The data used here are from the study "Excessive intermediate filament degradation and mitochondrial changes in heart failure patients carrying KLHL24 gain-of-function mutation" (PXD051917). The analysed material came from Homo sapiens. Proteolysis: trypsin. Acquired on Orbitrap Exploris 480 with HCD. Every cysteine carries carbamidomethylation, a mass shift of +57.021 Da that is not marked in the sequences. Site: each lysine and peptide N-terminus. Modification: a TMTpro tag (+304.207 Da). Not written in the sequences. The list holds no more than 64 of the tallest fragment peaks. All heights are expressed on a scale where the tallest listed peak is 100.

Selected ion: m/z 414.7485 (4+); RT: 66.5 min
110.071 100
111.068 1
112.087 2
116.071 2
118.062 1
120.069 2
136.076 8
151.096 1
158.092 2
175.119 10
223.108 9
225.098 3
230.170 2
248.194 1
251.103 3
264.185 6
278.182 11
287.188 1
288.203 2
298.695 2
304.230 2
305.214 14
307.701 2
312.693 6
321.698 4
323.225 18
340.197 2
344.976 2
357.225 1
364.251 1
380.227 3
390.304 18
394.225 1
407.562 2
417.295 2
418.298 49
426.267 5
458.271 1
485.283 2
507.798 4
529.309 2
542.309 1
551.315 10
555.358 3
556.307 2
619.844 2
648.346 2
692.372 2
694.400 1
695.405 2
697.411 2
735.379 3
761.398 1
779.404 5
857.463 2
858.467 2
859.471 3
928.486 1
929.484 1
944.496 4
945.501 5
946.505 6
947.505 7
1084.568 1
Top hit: LHSYWTLK, 80%
Neutral mass: 1654.965 Da
Ion assignments: y4++ 426.267; y5++ 507.798; y6++ 551.315; y7++ 619.844; b1+ 418.298; b2+ 555.358; b2++ 278.182; b3++ 321.698; y6-H2O++ 542.309; b3-H2O++ 312.693; b4-H2O++ 394.225; a1+ 390.304; internal-SY-CO 223.108; internal-HS 225.098; internal-SY 251.103; immonium H 110.071; immonium Y 136.076; intact tag 305.214